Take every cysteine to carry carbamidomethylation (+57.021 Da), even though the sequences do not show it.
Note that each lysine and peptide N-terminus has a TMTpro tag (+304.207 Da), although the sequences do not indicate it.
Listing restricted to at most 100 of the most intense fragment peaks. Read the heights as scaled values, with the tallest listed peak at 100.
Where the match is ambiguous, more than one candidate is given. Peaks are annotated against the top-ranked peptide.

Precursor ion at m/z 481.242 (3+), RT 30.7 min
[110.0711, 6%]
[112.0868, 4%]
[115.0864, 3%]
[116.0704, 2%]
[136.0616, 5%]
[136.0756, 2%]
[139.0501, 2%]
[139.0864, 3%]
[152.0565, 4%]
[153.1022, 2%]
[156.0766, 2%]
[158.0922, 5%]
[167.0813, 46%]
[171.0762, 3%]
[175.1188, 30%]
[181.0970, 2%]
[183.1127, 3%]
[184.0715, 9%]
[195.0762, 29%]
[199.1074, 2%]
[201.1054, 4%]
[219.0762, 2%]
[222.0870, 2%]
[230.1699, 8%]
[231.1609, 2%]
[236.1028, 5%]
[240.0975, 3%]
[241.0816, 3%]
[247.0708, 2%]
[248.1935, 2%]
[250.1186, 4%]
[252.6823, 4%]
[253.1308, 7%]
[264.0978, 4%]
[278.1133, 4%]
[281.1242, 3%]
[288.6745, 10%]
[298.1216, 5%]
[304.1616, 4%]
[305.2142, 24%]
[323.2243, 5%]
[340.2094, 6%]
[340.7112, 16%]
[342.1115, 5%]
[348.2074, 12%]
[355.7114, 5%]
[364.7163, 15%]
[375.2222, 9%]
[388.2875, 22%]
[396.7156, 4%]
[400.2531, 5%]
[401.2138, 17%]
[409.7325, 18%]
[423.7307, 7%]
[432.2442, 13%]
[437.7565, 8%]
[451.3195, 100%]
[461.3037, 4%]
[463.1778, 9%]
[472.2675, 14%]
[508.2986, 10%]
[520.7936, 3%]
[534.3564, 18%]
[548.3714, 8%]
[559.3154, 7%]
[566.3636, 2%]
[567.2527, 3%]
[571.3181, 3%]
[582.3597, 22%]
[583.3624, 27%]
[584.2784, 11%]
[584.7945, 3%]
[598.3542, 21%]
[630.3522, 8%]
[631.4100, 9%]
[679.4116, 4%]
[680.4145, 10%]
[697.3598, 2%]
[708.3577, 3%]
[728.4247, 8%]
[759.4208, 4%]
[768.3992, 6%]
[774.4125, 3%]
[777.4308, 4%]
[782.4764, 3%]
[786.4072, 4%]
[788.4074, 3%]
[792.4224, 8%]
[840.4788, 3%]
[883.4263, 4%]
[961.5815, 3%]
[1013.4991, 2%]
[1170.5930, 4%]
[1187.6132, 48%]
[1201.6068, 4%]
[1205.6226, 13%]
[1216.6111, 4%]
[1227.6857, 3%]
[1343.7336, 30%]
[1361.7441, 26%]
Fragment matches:
175.1188: y1 +R
304.1616: y2 +E
401.2138: y3 +P
231.1609: b1^2+ +R
288.6745: b2^2+ +D
437.7565: b5^2+ +AIN
158.0922: y1-NH3
584.2784: y5-H3PO4
697.3598: y6-H3PO4
768.3992: y7-H3PO4
883.4263: y8-H3PO4
559.3154: b2-NH3
630.3522: b3-NH3
472.2675: b6-H3PO4^2+
520.7936: b7-H3PO4^2+
112.0868: imm. R-NH3
305.2142: whole tag
Suggested sequence: RDAINS(ph)PER
Match confidence: 90%
Elemental formula: C50[13C]7H98N17[15N]2O22P
Monoisotopic mass: 1440.7047 Da
Matched intensity: 17%
Bonds covered: 6 of 8
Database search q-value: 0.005
From protein: Lysine-specific demethylase 5B (Kdm5b, Q80Y84)
Position in protein: 1400-1408
Species: Mus musculus
Measured neutral mass: 1440.704 Da
Residues whose order the peaks leave open: A3-N5

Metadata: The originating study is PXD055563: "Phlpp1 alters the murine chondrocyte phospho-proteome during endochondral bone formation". The sample was obtained from Mus musculus. Recorded for this sample: material: chondrocytes; extract: phosphopeptide enriched (Fe-NTA); fraction: 08. Peptides were generated by digestion with trypsin. Spectra were acquired on Orbitrap Fusion Lumos.